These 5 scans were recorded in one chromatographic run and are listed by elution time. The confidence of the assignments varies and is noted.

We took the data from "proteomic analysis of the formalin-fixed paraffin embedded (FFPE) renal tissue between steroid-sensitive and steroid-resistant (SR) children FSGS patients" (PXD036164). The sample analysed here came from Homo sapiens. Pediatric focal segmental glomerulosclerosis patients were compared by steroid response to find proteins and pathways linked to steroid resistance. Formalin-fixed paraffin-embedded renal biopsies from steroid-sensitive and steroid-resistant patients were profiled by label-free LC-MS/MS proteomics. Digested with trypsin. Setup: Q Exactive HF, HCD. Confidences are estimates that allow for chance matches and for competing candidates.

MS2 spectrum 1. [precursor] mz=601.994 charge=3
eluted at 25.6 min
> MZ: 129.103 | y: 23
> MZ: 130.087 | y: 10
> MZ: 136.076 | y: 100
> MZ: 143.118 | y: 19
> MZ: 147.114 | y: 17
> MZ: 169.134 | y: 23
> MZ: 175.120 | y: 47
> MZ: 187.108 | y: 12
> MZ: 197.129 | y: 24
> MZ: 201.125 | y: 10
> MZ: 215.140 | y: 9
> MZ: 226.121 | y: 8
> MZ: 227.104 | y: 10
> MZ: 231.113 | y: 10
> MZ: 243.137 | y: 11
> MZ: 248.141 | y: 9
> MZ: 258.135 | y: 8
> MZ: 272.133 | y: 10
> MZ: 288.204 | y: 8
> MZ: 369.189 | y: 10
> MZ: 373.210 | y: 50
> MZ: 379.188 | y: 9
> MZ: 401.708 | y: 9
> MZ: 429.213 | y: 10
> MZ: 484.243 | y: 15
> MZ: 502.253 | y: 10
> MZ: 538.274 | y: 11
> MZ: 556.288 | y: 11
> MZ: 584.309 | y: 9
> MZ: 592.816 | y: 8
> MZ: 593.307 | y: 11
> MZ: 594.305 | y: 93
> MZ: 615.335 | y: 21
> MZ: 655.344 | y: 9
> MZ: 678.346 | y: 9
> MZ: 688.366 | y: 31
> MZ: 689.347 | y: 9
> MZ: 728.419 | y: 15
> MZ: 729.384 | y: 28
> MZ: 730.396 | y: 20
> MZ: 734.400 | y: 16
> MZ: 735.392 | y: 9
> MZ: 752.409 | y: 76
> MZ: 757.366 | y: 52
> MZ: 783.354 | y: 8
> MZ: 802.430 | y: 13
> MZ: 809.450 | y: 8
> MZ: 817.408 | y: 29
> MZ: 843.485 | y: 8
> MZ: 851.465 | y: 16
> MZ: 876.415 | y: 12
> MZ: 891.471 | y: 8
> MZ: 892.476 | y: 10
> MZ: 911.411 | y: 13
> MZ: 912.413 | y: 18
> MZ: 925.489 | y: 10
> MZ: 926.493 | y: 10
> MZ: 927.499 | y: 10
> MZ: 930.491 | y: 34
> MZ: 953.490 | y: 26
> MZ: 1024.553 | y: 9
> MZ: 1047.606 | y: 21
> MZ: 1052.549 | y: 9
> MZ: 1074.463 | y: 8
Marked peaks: y_1 175.120, y_4 556.288, y_5 655.344, y_6 752.409, y_7 851.465, y_9 1047.606, b_2 272.133, b_3 369.189, b_5 594.305, b_6 757.366, b_6++ 379.188, b_8 953.490, b_9 1052.549, y_4-H2O 538.274, y_6-H2O 734.400, y_6-NH3 735.392, a_8 925.489, int. PV-CO 169.134, int. PV 197.129, int. PQ 226.121, imm Y 136.076, a_8 13C 926.493, a_8 13C2 927.499
Possible identities:
1) RDPPQYPVVPVH[+15.9949]LDR | 70%
2) none of these | 30%

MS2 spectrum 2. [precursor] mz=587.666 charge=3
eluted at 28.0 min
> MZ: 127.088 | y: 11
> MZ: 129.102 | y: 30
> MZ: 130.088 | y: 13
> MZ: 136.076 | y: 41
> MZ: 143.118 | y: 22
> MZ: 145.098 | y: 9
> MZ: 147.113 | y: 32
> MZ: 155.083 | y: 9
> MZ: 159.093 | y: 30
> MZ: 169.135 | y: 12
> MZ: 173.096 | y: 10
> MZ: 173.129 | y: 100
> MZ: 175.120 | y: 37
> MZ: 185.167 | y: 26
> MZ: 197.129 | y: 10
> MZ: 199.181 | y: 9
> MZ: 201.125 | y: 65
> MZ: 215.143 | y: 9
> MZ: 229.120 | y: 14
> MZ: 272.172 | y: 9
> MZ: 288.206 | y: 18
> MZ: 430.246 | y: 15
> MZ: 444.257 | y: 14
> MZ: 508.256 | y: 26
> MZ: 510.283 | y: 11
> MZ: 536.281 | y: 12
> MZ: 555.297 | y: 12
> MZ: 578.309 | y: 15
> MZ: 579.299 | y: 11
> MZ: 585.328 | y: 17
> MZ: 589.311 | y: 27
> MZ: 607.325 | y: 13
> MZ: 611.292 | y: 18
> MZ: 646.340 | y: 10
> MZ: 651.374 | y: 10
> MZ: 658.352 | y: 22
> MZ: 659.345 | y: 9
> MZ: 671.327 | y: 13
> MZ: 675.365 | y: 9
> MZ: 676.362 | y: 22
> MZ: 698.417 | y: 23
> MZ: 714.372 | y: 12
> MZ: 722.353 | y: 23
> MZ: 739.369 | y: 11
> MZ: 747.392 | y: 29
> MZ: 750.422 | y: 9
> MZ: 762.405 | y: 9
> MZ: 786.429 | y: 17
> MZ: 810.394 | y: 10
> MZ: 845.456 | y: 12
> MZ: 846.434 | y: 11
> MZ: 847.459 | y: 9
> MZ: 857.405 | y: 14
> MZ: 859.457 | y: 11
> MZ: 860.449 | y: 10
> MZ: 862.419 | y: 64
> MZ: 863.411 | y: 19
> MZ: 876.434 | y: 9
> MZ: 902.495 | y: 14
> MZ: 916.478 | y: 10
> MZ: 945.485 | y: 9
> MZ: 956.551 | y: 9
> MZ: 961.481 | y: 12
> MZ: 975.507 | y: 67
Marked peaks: y_1 147.113, y_6 762.405, y_7 859.457, y_7++ 430.246, y_8 916.478, b_5 585.328, b_6 698.417, b_8 902.495, y_1-H2O 129.102, y_1-NH3 130.088
Possible identities:
1) IAK[+14.0157]EEIFGPVQQIM[+15.9949]K | 25%
2) IAKE[+14.0157]EIFGPVQQIM[+15.9949]K | 5%
3) IAKEE[+14.0157]IFGPVQQIM[+15.9949]K | 5%
4) none of these | 65%

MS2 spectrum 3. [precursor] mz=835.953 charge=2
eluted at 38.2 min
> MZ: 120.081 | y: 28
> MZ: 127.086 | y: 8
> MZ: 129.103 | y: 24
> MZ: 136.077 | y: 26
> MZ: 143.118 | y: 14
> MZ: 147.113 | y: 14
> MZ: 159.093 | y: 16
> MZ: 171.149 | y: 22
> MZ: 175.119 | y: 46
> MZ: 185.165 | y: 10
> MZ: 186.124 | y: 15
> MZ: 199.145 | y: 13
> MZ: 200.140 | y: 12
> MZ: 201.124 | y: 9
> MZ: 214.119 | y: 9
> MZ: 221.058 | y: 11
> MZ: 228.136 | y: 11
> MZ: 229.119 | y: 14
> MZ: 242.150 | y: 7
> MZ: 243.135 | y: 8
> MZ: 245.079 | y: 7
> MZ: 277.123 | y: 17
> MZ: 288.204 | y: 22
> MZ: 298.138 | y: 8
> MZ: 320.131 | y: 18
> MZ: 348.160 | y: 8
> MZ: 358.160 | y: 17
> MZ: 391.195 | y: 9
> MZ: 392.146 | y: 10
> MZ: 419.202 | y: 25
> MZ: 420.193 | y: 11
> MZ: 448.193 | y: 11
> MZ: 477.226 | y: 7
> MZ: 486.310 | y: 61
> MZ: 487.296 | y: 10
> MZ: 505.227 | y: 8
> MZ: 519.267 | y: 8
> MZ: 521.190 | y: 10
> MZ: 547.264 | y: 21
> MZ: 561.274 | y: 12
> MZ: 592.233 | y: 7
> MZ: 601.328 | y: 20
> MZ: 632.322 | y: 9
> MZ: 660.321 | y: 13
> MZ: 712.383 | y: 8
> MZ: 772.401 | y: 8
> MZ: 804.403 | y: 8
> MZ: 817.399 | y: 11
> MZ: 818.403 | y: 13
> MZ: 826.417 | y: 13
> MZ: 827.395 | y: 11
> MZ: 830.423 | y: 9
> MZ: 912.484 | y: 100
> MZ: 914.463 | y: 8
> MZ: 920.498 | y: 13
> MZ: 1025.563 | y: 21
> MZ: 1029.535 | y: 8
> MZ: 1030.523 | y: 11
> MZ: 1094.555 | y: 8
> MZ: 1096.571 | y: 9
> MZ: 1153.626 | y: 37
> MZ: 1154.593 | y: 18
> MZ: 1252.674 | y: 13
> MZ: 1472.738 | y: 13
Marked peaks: y_1 175.119, y_2 288.204, y_4 486.310, y_5 601.328, y_8 912.484, y_9 1025.563, y_11 1153.626, y_12 1252.674, y_14 1472.738, b_2 199.145, b_4 419.202, a_2 171.149, int. VGA 228.136, int. GAL 242.150, int. VGM[+31.9898] 320.131
Possible identities:
1) VVGM[+31.9898]VGALPVDDPTLR | 85%
2) none of these | 15%
Chemical formula: C72H123N19O24S
Backbone bonds with an ion: 9 of 15
Residues the ladder does not order: G3-M4, G6-A7, P9-D11, P13-T14

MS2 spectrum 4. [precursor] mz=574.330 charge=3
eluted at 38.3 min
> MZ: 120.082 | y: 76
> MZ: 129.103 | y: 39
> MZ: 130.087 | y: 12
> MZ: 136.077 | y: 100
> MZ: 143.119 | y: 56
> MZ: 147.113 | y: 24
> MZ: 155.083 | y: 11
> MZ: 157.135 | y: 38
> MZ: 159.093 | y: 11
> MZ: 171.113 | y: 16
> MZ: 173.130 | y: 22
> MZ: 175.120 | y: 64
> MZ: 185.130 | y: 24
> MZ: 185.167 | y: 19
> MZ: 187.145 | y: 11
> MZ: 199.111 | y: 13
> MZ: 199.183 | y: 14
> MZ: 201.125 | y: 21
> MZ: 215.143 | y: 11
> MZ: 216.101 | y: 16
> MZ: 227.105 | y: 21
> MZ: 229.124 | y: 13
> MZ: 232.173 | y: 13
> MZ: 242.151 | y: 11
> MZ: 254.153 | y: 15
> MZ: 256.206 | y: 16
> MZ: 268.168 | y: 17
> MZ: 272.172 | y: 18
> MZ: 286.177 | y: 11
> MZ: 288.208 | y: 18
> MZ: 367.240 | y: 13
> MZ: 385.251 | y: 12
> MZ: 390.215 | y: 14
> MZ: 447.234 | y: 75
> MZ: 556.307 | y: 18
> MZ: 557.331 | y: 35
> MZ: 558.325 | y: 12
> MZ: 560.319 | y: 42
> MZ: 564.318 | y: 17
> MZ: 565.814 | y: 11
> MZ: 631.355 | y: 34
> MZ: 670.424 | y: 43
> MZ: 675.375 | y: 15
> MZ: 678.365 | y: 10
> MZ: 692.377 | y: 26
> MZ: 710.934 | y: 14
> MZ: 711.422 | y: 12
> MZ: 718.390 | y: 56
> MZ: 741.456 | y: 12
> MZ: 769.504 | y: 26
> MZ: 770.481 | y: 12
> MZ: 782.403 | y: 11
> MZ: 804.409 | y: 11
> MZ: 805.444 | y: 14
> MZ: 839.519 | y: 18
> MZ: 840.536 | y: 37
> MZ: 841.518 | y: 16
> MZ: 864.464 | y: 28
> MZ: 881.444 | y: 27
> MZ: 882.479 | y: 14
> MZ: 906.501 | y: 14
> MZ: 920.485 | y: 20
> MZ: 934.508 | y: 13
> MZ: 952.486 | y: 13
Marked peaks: y_1 175.120, y_3 390.215, y_4 447.234, y_5 560.319, y_6 631.355, y_7 718.390, y_8 881.444, y_9 952.486, b_5 557.331, b_6 670.424, b_7++ 385.251, b_8 840.536, int. ALG 242.151, imm Y 136.077
Possible identities:
1) SK[+14.0157]DIVLVAYSALGSQR | 65%
2) SKD[+14.0157]IVLVAYSALGSQR | 20%
3) none of these | 15%

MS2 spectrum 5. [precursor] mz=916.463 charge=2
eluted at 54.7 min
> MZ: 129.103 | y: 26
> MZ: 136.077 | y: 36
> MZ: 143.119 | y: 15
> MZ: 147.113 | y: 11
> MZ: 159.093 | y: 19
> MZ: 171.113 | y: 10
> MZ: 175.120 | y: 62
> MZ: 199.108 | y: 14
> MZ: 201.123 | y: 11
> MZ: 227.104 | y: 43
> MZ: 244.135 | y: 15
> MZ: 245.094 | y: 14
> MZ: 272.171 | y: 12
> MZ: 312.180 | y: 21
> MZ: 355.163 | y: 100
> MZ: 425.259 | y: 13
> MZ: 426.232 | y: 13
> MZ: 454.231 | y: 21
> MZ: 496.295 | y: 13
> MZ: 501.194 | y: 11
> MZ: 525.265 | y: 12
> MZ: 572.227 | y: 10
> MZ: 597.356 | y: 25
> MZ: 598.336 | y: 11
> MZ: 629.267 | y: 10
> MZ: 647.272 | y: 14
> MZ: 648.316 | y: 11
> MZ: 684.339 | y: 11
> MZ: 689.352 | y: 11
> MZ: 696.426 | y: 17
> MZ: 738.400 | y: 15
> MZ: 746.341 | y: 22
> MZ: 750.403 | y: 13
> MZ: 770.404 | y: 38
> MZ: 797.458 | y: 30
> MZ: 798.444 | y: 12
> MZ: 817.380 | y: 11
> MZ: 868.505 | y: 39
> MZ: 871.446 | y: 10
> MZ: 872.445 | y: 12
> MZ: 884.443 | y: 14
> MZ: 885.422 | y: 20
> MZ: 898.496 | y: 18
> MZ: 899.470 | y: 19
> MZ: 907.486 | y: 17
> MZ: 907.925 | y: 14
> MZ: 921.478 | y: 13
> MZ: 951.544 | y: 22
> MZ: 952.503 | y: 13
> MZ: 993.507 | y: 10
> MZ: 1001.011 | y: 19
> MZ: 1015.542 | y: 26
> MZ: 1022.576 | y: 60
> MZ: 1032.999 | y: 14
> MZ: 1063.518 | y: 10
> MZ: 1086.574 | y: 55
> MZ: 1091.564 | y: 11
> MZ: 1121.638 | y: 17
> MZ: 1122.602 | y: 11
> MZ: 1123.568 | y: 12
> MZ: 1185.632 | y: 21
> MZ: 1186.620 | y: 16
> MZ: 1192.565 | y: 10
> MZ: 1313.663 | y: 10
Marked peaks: y_1 175.120, y_2 312.180, y_3 425.259, y_4 496.295, y_5 597.356, y_6 696.426, y_7 797.458, y_8 868.505, y_9 1015.542, y_10 1086.574, y_11 1185.632, y_14++ 770.404, b_5 647.272, b_6 746.341, b_7 817.380, y_9-CH4SO 951.544, y_10-CH4SO 1022.576, b_4-H2O 501.194, b_5-H2O 629.267, int. PEQ 355.163, int. PEQV 454.231, imm Y 136.077
Possible identities:
1) [+27.9949]-YTPEQVAM[+15.9949]ATVTALHR | 85%
2) none of these | 15%
Chemical formula: C79H126N22O26S
Backbone bonds with an ion: 12 of 15
Residues the ladder does not order: Y1-T2, P3-Q5